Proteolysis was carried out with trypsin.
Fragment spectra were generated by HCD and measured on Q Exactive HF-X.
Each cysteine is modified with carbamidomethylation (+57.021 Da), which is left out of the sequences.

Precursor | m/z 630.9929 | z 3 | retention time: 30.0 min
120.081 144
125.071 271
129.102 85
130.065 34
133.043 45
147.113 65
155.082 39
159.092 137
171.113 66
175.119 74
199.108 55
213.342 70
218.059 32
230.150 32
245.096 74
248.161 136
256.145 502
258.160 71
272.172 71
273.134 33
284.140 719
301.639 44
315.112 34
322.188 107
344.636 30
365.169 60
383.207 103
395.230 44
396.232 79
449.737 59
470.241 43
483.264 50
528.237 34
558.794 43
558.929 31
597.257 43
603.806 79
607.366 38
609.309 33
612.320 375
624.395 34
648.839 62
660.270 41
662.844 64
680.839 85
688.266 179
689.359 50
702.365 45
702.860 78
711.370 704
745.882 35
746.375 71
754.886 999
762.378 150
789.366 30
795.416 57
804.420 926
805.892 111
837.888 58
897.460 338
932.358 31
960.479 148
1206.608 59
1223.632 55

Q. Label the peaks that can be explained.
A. y_1 at 175.12; y_2 at 272.17; y_5 at 624.40; y_7^2+ at 449.74; y_10 at 1223.63; y_10^2+ at 612.32; y_11^2+ at 662.84; y_12^2+ at 711.37; y_13^2+ at 754.89; y_14^2+ at 804.42; y_15^2+ at 897.46; b_2 at 284.14; b_3 at 383.21; b_4 at 470.24; y_5-17 at 607.37; y_10-17 at 1206.61; y_10-17^2+ at 603.81; y_12-18^2+ at 702.37; y_12-17^2+ at 702.86; y_13-18^2+ at 745.88; y_13-17^2+ at 746.38; y_14-18^2+ at 795.42; a_2 at 256.15; int(PT-28) at 171.11; int(PT) at 199.11; int(PTPV) at 395.23; immonium C(cam) at 133.04; immonium W at 159.09

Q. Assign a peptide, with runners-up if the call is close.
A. PWVSPTPVENCPVRPR
How sure: very high, 99%
Other contenders: nothing close

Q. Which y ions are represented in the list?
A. y1, y2, y5, y7, y10, y11, y12, y13, y14 and y15.

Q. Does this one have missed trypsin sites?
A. The peptide contains none.

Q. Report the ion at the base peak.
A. For m/z 754.886, the assignment is y_13^2+: the last 13 residues (SPTPVENCPVRPR), charge 2+.

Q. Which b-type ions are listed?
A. b2, b3 and b4.